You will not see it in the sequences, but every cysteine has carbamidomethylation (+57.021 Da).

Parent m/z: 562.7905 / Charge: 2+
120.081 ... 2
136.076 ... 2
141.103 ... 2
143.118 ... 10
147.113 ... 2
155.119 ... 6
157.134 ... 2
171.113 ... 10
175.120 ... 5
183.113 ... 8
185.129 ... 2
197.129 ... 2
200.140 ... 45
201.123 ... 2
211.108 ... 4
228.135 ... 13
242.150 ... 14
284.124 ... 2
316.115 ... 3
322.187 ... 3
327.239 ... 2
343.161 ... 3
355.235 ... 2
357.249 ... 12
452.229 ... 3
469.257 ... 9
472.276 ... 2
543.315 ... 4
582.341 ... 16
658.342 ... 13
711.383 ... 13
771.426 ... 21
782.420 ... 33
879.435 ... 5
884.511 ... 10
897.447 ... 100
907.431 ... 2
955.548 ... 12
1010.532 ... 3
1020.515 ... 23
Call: NLDAELFFR
Certainty: secure, 99%
PTMs: none | Intensity explained: 61% | Backbone bonds with an ion: 8 of 8 | Species: Trichoplusia ni | Neutral mass: 1123.566 Da | Stretches of unproven order: none
Fragment annotation:
mz,ion
120.08,F immonium
175.12,y1
200.14,a2
211.11,b2-17
228.14,b2
316.12,int DAE
322.19,y2
343.16,b3
452.23,y3-17
469.26,y3
582.34,y4
711.38,y5
782.42,y6
879.44,y7-18
897.45,y7
1010.53,y8

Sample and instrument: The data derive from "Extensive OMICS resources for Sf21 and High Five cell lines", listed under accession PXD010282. Species listed for the study: Spodoptera frugiperda and Trichoplusia ni. Sample conditions: strain: High Five; material: cells; extract: tryptic peptides, high pH reversed-phase prefractionated; method: MaxQuant Andromeda peak list, HCD FTMS. The peptides come from proteins digested with trypsin. Multiply charged fragments may be listed at their singly charged m/z, since the data were charge-deconvoluted.